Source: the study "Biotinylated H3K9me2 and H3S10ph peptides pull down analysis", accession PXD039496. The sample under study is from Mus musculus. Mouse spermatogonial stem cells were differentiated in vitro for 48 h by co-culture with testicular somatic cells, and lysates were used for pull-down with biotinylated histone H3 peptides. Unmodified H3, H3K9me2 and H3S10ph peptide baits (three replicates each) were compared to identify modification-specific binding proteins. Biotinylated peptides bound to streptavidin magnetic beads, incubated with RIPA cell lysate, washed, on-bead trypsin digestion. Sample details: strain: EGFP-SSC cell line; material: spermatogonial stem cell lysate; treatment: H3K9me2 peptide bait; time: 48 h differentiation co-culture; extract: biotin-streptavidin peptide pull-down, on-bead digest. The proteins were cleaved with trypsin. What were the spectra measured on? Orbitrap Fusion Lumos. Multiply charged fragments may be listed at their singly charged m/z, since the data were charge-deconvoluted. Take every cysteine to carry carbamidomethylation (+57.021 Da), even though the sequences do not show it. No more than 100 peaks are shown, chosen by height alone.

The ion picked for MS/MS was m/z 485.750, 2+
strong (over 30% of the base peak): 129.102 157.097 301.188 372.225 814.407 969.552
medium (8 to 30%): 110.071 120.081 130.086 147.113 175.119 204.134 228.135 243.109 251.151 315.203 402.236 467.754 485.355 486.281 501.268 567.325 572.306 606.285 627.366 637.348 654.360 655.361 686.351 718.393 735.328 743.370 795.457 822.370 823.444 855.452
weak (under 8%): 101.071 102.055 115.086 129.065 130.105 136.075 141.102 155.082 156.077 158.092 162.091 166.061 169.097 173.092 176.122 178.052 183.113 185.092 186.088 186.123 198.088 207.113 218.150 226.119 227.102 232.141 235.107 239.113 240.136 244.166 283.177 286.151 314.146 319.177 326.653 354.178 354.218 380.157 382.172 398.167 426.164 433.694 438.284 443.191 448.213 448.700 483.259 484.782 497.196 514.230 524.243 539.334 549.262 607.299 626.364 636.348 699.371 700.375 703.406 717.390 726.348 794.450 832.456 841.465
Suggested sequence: GVAGNAEAPGK [0.99]
Cleavages seen: 9 of 10
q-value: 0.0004
Measured neutral mass: 969.485 Da
Residues whose order the peaks leave open: G1-V2
Peak labels: 101.07 (int(AG-CO)); 102.06 (Imm-E); 129.07 (int(AG)); 129.10 (a2); 130.09 (y1-NH3); 130.11 (a2 iso1); 141.10 (int(AP-CO)); 147.11 (y1); 155.08 (int(PG)); 157.10 (b2); 158.09 (int(NA-CO)); 169.10 (int(AP)); 186.09 (int(NA)); 186.12 (y2-H2O); 204.13 (y2); 226.12 (int(APG)); 228.14 (b3); 243.11 (int(AGN)); 283.18 (y3-H2O); 301.19 (y3); 314.15 (int(AGNA)); 372.23 (y4); 382.17 (b5-NH3); 483.26 (y5-H2O); 501.27 (y5); 572.31 (y6); 686.35 (y7); 726.35 (y8-NH3); 743.37 (y8); 814.41 (y9)